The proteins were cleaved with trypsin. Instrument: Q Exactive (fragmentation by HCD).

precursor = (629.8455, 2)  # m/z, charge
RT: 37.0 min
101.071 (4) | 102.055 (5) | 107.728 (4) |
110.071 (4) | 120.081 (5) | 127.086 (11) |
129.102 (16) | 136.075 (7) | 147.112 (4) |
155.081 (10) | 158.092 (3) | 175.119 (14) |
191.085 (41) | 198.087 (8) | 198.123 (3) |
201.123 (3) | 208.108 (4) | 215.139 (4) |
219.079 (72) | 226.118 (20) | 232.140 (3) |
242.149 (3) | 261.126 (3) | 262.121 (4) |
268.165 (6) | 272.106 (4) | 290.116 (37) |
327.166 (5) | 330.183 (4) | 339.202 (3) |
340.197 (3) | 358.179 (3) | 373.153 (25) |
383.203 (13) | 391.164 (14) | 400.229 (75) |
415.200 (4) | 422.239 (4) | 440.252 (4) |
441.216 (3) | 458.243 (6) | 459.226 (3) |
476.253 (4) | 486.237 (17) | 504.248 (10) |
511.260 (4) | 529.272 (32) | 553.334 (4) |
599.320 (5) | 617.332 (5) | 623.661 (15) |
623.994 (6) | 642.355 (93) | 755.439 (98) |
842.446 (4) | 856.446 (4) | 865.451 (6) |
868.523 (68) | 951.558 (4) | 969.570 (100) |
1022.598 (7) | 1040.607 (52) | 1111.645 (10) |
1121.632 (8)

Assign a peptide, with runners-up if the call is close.
M[+15.9949]AATLILEPAGR (0.99)

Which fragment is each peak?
[(175.119, "y1"), (232.140, "y2"), (400.229, "y4"), (529.272, "y5"), (642.355, "y6"), (755.439, "y7"), (868.523, "y8"), (969.570, "y9"), (1040.607, "y10"), (1111.645, "y11"), (219.079, "b2"), (290.116, "b3"), (391.164, "b4"), (504.248, "b5"), (617.332, "b6"), (158.092, "y1-NH3"), (383.203, "y4-NH3"), (511.260, "y5-H2O"), (951.558, "y9-H2O"), (1022.598, "y10-H2O"), (155.081, "b2-CH4SO"), (226.118, "b3-CH4SO"), (272.106, "b3-H2O"), (327.166, "b4-CH4SO"), (373.153, "b4-H2O"), (440.252, "b5-CH4SO"), (486.237, "b5-H2O"), (553.334, "b6-CH4SO"), (599.320, "b6-H2O"), (191.085, "a2"), (262.121, "a3"), (476.253, "a5"), (215.139, "TL internal"), (102.055, "immonium E")]

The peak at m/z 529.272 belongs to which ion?
At m/z 529.272: y5, corresponding to the last 5 residues (EPAGR), charge 1+.

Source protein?
Acyl-coenzyme A thioesterase 1 (ACOT1, Q86TX2), residues 1 to 12 (not unique: other genes encoding it, 2).

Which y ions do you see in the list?
y1, y2, y4, y5, y6, y7, y8, y9, y10 and y11.